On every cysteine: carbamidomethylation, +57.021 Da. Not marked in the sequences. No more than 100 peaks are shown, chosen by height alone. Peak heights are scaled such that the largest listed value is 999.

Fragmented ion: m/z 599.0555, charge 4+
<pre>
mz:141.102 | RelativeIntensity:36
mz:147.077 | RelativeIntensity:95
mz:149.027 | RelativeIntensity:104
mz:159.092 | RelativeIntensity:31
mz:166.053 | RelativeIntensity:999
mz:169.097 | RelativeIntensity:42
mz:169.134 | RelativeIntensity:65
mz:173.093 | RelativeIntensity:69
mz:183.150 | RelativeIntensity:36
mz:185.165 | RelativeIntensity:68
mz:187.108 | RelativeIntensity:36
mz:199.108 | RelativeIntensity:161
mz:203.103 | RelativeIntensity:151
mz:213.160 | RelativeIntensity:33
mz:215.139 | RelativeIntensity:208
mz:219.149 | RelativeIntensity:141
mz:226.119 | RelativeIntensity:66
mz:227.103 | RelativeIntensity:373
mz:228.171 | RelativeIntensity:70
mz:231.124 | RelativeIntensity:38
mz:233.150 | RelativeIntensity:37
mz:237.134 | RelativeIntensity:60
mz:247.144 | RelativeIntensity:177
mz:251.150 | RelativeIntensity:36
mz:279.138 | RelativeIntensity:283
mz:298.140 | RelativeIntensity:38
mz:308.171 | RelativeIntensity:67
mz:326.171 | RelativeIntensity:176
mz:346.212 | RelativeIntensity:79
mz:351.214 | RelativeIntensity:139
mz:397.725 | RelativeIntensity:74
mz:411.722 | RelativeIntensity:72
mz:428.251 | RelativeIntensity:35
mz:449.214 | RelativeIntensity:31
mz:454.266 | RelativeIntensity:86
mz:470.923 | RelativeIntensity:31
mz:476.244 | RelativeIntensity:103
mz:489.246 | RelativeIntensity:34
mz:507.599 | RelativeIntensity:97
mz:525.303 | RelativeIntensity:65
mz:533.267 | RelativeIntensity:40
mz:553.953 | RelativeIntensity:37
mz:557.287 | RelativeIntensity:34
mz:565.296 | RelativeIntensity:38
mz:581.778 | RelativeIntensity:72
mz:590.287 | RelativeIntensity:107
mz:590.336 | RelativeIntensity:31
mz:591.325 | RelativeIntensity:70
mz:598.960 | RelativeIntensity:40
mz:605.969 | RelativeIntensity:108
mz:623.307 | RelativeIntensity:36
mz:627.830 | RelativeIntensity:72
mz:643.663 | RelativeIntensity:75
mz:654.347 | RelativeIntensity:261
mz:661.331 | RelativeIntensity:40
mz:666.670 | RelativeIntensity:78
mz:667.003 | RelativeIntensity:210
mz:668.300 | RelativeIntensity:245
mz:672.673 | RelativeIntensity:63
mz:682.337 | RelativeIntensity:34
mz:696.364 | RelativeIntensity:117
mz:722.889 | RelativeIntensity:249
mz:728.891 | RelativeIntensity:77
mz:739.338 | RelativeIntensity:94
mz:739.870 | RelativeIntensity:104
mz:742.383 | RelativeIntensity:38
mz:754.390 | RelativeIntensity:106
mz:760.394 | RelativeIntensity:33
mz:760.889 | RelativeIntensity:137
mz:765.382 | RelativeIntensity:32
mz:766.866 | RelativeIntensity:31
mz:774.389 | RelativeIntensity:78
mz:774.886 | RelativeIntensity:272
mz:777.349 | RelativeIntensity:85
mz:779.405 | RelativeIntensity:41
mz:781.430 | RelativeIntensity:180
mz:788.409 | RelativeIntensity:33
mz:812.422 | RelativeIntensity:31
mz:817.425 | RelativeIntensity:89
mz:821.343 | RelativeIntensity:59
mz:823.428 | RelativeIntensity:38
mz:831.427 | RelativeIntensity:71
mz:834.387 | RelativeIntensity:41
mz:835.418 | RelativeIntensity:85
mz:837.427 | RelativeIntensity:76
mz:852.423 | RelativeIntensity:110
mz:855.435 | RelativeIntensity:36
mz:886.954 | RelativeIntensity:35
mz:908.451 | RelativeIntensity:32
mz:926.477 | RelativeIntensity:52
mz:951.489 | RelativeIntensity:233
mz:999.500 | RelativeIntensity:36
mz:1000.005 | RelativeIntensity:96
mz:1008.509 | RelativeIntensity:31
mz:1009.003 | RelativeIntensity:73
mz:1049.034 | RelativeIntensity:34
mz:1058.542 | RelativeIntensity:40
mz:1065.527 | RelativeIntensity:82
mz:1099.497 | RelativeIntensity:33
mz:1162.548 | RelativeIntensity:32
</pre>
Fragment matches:
166.053 → y1 +M[Oxidation]
279.138 → y2 +I
227.103 → b2 +PE
326.171 → b3 +V
454.266 → b4 +K
525.303 → b5 +A
654.347 → b6 +E
411.722 → b8++ +PA
951.489 → b9 +E
476.244 → b9++
1065.527 → b10 +N
533.267 → b10++
590.287 → b11++ +N
908.451 → b16++
605.969 → b16+++
643.663 → b17+++ +L
1008.509 → b18++ +S
672.673 → b18+++
215.139 → y2-CH4SO
1162.548 → b11-NH3
581.778 → b11-NH3++
835.418 → b15-NH3++
999.500 → b18-H2O++
1049.034 → b19-H2O++
199.108 → a2
298.140 → int AEP
428.251 → int EVKA
1009.003 → b18++ isotope
Peptide matches:
- PEVKAEPAENNLEKHELSVIM[Oxidation] | confident, 99%
Elemental formula: C103H169N27O36S; Calculated mass: 2392.1944 Da; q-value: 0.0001; Protein match: Aquaporin-9 (Aqp9, Q9JJJ3); Taxon: Mus musculus; Precursor neutral mass: 2392.193 Da

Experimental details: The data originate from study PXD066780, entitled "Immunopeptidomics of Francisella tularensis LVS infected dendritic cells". No protease digestion was performed before the peptides were measured. Spectrometer: Q Exactive.